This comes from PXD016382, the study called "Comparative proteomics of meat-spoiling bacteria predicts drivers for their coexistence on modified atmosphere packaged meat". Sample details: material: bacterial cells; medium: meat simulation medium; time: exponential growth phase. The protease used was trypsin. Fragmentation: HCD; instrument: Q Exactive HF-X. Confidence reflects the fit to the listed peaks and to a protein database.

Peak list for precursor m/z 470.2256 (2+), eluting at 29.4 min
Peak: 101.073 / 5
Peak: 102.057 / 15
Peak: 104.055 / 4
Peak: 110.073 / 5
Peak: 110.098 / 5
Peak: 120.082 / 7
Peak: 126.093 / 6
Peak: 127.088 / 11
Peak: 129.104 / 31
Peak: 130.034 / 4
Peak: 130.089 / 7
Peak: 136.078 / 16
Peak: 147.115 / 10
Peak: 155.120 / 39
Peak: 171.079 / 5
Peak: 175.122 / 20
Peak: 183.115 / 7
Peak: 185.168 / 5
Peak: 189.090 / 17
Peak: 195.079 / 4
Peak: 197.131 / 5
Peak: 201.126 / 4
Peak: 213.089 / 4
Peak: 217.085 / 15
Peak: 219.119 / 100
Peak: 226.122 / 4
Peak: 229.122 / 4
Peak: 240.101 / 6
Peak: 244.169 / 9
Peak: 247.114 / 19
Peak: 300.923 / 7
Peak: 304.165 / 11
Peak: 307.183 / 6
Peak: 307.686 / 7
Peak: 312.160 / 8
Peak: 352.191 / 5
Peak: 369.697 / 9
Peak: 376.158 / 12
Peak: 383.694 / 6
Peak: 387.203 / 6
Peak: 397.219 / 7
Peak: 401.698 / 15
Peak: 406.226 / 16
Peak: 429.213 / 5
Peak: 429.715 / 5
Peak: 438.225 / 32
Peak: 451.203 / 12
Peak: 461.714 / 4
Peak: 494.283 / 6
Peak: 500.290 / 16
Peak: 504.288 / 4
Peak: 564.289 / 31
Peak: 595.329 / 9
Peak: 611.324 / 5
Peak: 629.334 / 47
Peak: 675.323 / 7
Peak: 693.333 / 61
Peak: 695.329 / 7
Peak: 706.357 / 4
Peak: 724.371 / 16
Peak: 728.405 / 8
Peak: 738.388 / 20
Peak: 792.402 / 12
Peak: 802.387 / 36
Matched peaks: 102.057 imm. E; 104.055 imm. M; 175.122 y_1; 183.115 b_2-CH4SO; 219.119 a_2; 247.114 b_2; 304.165 y_2; 312.160 b_3-CH4SO; 376.158 b_3; 387.203 y_3-CH4SO; 438.225 precursor-CH4SO++; 451.203 y_3; 461.714 precursor-NH3++; 500.290 y_4-CH4SO; 564.289 y_4; 629.334 y_5-CH4SO; 675.323 y_5-H2O; 693.333 y_5; 728.405 y_6-CH4SO; 792.402 y_6
Possible identities: {"M[Oxidation]VELM[Oxidation]ER": "very strong"}
Modified residues: oxidation on M1 and oxidation on M5
Elemental formula: C37H66N10O14S2
Theoretical neutral mass: 938.4201 Da
Intensity explained: 51%
Backbone bonds with an ion: 6 of 6
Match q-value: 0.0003
Protein match: Pyruvate dehydrogenase E1 component subunit alpha (pdhA, A0A1D2LH44)
Precursor neutral mass: 938.437 Da